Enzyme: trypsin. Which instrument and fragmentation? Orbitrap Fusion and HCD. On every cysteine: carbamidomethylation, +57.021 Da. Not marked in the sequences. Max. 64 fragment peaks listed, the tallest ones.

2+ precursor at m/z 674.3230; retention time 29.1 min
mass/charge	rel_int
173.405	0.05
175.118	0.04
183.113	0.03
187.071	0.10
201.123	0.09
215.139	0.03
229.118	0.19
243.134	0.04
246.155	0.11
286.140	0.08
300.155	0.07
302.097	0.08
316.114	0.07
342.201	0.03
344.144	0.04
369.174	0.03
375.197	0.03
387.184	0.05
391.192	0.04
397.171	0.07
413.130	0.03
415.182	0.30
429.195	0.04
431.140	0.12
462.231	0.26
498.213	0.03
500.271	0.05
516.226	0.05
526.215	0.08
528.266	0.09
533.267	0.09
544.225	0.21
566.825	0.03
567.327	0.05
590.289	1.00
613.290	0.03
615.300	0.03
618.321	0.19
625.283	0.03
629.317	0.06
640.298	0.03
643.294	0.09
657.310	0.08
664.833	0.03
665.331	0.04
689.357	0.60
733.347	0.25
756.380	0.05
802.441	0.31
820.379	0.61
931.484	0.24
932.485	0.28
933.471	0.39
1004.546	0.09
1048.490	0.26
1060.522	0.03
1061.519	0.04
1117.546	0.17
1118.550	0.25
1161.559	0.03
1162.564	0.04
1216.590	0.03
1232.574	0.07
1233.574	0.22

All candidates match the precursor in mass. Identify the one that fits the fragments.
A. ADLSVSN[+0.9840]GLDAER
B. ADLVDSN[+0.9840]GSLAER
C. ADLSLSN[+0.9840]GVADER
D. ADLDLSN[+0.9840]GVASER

(D)
Matching the b and y ions to the spectrum gives 7 for A, 6 for B, 7 for C and 13 for D.

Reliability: 0.99
Peak annotations: 820.38 -> y8 | 933.47 -> y9 | 415.18 -> b4 | 1048.49 -> y10 | 462.23 -> y4 | 733.35 -> y7 | 618.32 -> y6 | 187.07 -> b2 | 528.27 -> b5 | 397.17 -> b4-H2O | 300.16 -> b3 | 387.18 -> a4 | 500.27 -> a5 | 391.19 -> y3 | 175.12 -> y1 | 344.14 -> DLD internal | 342.20 -> LDL internal | 615.30 -> b6